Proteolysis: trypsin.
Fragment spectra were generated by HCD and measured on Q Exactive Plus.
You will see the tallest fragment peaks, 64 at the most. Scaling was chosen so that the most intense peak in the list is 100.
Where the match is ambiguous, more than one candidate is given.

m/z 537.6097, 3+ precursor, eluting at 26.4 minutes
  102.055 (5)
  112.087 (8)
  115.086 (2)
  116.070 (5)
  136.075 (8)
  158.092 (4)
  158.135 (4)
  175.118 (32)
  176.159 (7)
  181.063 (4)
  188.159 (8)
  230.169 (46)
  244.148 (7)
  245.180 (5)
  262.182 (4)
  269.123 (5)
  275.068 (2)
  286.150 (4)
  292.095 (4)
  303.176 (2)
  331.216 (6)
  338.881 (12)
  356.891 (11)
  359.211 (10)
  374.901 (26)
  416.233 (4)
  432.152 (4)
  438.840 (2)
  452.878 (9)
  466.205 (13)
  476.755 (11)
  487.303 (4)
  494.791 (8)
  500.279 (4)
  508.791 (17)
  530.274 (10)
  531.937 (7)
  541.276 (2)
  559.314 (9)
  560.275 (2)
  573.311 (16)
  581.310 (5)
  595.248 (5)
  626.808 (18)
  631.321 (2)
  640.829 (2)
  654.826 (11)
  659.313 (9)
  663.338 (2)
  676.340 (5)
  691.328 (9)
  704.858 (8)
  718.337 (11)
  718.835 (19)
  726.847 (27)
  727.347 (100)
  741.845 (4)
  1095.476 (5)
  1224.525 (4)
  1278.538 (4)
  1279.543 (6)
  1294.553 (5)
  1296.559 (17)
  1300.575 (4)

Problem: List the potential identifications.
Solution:
#1 [TMT6plex]-EGNEK[TMT6plex]EM[Dioxidation]QR: 90%

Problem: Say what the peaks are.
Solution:
E immonium: 102.06
R-NH3 immonium: 112.09
y1-NH3: 158.09
y1: 175.12
whole tag: 230.17
y2-NH3: 286.15
y2: 303.18
a1: 331.22
b1: 359.21
b2: 416.23
y3: 466.21
y5++: 476.76
b5-NH3++: 500.28
b5++: 508.79
b3: 530.27
precursor-NH3+++: 531.94
y6++: 541.28
b6++: 573.31
y4: 595.25
y8++: 626.81
a4: 631.32
b7++: 654.83
b4: 659.31